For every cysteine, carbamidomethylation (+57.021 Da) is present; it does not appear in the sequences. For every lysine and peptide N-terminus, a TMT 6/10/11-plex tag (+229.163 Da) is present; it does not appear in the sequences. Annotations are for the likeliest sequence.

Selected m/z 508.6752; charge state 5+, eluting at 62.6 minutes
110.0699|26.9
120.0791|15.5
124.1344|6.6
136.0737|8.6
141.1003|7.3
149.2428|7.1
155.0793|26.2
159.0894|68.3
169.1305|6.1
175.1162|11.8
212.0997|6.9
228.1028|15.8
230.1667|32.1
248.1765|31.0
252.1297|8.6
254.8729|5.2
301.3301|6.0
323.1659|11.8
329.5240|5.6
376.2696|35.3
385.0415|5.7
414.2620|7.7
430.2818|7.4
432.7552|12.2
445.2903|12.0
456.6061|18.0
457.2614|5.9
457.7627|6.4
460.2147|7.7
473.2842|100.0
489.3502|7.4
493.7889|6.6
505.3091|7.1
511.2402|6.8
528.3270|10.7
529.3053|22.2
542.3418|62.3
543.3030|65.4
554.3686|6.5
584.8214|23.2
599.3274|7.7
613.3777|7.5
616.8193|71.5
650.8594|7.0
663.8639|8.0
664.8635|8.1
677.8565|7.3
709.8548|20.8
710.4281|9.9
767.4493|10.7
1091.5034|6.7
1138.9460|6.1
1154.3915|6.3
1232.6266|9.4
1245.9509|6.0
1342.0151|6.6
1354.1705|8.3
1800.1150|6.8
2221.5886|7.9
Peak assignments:
y1	376.2696
y2	445.2903
y3	542.3418
y4	613.3777
y5	710.4281
y6	767.4493
y7^2	432.7552
b6^2	457.2614
b8^2	543.3030
b9	1232.6266
b9^2	616.8193
b10^2	709.8548
GP internal	155.0793
GPG internal	212.0997
PGP internal	252.1297
PGPA internal	323.1659
Imm-W	159.0894
intact tag	230.1667
b6^2 M+1	457.7627
Peptide: VIRGEETAM[Oxidation]WISGPGPAPS[Dehydrated]K
Match confidence: 0.90
PTMs: oxidation on M9 and dehydration on S19; Monoisotopic mass: 2538.3670 Da; Error: -10.8 ppm; Explained intensity: 50%; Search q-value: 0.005; Observed mass: 2538.340 Da

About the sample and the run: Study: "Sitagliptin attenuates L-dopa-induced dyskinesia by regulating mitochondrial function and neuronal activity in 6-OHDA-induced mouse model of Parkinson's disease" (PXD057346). The origin of the sample is Mus musculus. The study tests whether sitagliptin, an antidiabetic drug, reduces L-dopa-induced dyskinesia in a mouse model of Parkinson's disease made by unilateral 6-OHDA lesion. Lesioned mice received L-dopa with vehicle or with sitagliptin for 11 days, and striatal proteomes were compared by TMT 11-plex labelling with high-pH fractionation. Experimental condition: run type: fraction series; material: striatum; mixed conditions: vehicle + L-dopa and sitagliptin + L-dopa; fraction: fraction 11. The enzyme used for digestion was trypsin. Instrument: Orbitrap Exploris 240; fragmentation: HCD.